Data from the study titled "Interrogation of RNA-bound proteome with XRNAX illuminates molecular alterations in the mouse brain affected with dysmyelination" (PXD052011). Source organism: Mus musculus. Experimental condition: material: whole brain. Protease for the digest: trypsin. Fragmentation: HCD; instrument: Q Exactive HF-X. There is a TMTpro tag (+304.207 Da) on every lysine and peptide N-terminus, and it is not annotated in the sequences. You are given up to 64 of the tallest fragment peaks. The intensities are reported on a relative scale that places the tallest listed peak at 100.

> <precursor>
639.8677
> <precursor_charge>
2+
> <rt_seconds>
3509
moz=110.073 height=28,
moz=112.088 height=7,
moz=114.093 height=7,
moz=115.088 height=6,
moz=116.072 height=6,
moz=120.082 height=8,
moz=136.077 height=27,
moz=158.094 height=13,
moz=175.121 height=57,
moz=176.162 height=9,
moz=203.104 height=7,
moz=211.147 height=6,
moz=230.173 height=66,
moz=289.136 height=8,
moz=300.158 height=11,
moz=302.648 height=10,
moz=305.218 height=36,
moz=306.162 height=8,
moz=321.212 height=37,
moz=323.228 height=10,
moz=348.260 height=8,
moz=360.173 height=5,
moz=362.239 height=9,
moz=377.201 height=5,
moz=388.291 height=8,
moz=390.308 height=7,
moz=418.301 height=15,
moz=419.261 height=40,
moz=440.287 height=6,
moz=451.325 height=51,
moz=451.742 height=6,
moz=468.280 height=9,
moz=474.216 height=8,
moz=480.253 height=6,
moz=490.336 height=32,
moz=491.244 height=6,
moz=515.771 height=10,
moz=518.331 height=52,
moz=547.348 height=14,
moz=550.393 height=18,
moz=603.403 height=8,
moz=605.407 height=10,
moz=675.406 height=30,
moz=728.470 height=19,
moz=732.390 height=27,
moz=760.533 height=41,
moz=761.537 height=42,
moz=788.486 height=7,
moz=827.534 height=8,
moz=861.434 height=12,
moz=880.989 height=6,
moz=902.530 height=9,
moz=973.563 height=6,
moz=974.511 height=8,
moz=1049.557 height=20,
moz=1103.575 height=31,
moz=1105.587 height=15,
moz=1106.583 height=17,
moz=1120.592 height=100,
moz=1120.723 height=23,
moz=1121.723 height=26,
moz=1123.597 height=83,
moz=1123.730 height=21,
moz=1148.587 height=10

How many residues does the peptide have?
8 residues in total.

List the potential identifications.
LEQLNAMR
P(correct): 99%
Competing matches: none close

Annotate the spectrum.
112.088 -> imm. R-NH3, 158.094 -> y1-NH3, 175.121 -> y1, 289.136 -> y2-NH3, 305.218 -> whole tag, 306.162 -> y2, 360.173 -> y3-NH3, 377.201 -> y3, 390.308 -> a1, 418.301 -> b1, 474.216 -> y4-NH3, 491.244 -> y4, 547.348 -> b2, 675.406 -> b3, 732.390 -> y6, 788.486 -> b4, 861.434 -> y7, 902.530 -> b5, 973.563 -> b6

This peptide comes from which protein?
Protein unc-13 homolog A (Unc13a, Q4KUS2), residues 145 to 152.

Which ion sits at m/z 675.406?
The signal at m/z 675.406 is annotated b3: the first 3 residues (LEQ), charge 1+.

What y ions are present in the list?
y1, y2, y3, y4, y6 and y7.

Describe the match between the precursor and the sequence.
Calc. m/z 639.8616, error +9.5 ppm.